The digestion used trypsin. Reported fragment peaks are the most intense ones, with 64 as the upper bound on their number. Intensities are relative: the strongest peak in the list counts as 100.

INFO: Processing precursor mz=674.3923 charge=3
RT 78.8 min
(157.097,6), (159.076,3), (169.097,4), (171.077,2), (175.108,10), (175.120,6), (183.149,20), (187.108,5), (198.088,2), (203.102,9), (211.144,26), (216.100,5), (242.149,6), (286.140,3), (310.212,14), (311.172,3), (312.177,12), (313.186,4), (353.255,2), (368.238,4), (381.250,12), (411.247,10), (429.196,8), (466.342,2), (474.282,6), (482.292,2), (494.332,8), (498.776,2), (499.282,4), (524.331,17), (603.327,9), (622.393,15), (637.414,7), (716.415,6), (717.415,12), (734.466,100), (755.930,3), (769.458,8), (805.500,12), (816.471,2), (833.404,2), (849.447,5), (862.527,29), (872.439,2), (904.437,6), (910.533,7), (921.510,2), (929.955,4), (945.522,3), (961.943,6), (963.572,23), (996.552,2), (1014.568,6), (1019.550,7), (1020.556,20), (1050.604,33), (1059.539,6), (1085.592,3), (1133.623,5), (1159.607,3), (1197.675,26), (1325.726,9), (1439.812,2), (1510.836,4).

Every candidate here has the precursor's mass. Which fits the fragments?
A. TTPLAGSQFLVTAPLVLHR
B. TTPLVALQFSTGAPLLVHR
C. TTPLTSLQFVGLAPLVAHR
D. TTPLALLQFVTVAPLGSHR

Which one? B, TTPLVALQFSTGAPLLVHR.

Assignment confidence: 99%
Annotated peaks:
175.120 y1
312.177 y2
411.247 y3
524.331 y4
637.414 y5
734.466 y6
805.500 y7
862.527 y8
963.572 y9
482.292 y9++
1050.604 y10
1197.675 y11
1325.726 y12
203.102 b2
175.108 a2
159.076 int(TG)
169.097 int(AP)
183.149 int(PL-CO)
211.144 int(PL)
242.149 int(LQ)
310.212 int(PLV)
313.186 int(ALQ)
381.250 int(PLVA)
494.332 int(PLVAL)
622.393 int(PLVALQ)